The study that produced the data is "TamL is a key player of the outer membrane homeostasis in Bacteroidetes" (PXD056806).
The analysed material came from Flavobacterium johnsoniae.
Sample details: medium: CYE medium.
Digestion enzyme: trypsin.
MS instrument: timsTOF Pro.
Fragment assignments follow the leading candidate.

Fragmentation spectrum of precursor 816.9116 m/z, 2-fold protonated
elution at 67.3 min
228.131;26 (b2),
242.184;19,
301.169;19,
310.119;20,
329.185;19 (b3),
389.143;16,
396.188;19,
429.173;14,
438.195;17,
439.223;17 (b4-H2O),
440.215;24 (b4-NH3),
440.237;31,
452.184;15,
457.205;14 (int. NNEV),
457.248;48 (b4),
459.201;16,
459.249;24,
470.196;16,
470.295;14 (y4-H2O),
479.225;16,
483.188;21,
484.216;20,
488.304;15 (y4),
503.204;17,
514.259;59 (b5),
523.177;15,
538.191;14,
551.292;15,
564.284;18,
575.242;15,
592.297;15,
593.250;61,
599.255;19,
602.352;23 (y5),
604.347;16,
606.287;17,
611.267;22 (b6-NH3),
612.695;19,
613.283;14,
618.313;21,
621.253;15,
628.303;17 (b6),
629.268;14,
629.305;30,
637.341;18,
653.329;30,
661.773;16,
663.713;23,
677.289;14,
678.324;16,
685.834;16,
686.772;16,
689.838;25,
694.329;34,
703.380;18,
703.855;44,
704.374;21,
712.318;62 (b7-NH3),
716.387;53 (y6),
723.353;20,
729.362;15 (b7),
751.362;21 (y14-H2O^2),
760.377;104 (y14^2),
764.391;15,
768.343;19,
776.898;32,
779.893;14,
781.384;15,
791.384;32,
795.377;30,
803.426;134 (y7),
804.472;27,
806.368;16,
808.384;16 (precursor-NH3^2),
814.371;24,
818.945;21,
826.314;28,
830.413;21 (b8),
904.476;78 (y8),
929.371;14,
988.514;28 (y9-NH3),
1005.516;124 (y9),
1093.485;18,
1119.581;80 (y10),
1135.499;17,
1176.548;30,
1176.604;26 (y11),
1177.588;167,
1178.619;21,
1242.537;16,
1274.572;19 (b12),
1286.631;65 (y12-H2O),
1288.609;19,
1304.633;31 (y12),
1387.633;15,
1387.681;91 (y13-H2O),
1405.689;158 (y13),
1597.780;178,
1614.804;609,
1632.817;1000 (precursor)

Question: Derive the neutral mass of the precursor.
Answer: 1631.809 Da, from (m/z − 1.00728) × 2.

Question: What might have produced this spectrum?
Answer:
1) LNTQGNTTSNNEVLK 0.99

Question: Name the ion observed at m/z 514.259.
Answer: The peak at m/z 514.259 belongs to b5, i.e. the first 5 residues (LNTQG), charge 1+.

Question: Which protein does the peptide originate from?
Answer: Copper-binding protein MbnP-like domain-containing protein (BKM63_01090, A0A1J7BYX6), residues 52 to 66 (other genes whose proteins hold it: 1).